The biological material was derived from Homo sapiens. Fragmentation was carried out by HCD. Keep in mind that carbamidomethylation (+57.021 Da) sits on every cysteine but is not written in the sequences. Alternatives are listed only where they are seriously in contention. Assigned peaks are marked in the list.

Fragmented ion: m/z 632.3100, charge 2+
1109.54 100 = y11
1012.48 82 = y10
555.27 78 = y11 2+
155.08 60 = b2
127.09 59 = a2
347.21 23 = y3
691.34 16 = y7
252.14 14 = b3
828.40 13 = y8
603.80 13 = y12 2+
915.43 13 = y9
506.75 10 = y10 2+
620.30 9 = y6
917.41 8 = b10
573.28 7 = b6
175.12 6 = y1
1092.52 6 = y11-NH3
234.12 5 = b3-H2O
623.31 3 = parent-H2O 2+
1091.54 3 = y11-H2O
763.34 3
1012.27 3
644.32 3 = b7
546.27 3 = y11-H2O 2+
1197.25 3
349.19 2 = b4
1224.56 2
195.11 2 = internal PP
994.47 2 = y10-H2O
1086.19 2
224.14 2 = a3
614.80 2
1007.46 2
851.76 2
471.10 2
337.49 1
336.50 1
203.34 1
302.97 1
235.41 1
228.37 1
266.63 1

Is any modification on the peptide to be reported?
No reportable modification.

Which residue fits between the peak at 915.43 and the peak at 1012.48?
The separation is 97.05, consistent with proline (P) at residue mass 97.05.

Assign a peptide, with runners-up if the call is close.
  GPPPSHASADATR 99%